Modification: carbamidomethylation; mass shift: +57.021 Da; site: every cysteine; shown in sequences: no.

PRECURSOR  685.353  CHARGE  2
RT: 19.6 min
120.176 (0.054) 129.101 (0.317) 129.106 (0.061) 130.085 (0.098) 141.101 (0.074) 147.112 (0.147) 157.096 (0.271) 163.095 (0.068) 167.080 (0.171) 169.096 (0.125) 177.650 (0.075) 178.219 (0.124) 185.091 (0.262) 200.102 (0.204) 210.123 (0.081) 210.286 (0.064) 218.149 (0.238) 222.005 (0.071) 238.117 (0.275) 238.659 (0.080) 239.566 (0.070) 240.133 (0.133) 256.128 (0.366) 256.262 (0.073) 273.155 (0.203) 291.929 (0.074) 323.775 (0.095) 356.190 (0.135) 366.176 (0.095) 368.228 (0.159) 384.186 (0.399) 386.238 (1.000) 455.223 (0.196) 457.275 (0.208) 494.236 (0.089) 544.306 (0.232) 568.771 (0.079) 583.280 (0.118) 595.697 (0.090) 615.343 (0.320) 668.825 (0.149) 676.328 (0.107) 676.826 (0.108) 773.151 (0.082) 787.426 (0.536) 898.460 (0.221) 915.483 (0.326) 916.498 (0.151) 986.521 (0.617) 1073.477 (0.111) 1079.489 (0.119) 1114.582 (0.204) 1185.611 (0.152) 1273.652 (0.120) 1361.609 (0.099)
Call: PSAQAQTAASAPAAK 99%
Mods: none
Calculated monoisotopic mass: 1368.6997 Da
Intensity explained: 75%
Source protein: Dihydrolipoamide acetyltransferase component of pyruvate dehydrogenase complex (Fjoh_1552, A5FJN7)
Position in protein: 288-302
Taxon: Flavobacterium johnsoniae
Measured neutral mass: 1368.691 Da
Ions assigned:
ion	m/z
y1	147.112
y2	218.149
y4	386.238
y5	457.275
y6	544.306
y7	615.343
y9	787.426
y10	915.483
y11	986.521
y12	1114.582
y13	1185.611
b2	185.091
b3	256.128
b4	384.186
b5	455.223
b6	583.280
y1-H2O	129.101
y1-NH3	130.085
y4-H2O	368.228
y10-NH3	898.460
b2-H2O	167.080
b3-H2O	238.117
b4-H2O	366.176
a2	157.096
a4	356.190
AP-CO internal	141.101
AP internal	169.096
AQ internal	200.102
APA internal	240.133

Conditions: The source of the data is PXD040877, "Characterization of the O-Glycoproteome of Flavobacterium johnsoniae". Species sampled: Flavobacterium johnsoniae UW101. Conditions of this sample: strain: UW101; material: soluble fraction; extract: SDS-PAGE gel bands, trypsin digest. The peptides come from proteins digested with trypsin. The mass spectrometer was Orbitrap Fusion Lumos.